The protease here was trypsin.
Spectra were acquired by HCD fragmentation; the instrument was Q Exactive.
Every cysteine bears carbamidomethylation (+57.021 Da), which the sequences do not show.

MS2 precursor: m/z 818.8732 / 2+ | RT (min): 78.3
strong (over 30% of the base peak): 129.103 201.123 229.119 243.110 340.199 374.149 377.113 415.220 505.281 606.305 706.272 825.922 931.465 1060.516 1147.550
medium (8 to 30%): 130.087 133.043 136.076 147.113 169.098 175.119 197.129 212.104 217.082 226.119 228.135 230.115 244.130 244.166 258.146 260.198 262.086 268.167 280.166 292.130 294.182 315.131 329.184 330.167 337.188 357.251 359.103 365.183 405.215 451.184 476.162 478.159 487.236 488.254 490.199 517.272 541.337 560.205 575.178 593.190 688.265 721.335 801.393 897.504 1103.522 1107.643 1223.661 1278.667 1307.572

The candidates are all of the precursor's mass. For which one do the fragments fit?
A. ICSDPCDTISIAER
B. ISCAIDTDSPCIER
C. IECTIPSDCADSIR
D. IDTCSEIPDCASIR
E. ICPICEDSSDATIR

Option D. Ion matches (b and y): 1 for A, 2 for B, 3 for C, 11 for D and 1 for E.

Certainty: secure
Fragment ions: 175.119: y1, 606.305: y5, 721.335: y6, 931.465: y8, 1060.516: y9, 1147.550: y10, 1307.572: y11, 229.119: b2, 330.167: b3, 490.199: b4, 706.272: b6, 688.265: b6-H2O, 201.123: a2, 359.103: int(DTC-H2O), 377.113: int(DTC), 478.159: int(TCSE), 133.043: imm C(cam)